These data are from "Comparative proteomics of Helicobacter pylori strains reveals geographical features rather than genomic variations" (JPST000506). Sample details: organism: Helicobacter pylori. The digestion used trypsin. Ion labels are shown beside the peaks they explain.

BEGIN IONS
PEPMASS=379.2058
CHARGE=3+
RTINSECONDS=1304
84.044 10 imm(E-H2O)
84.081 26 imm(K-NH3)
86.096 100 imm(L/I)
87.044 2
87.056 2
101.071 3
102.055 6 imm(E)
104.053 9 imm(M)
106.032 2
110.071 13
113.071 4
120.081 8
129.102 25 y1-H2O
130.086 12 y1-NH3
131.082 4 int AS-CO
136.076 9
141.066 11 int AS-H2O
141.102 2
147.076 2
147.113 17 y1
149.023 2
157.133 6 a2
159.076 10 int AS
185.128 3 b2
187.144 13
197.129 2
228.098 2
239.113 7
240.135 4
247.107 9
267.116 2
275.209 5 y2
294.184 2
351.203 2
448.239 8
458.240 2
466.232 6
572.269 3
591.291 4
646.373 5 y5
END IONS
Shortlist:
* IASSMLEEKK | high
Modified residues: none; Precursor error: +0.1 ppm; Cleavages seen: 4 of 9; Neutral mass: 1134.596 Da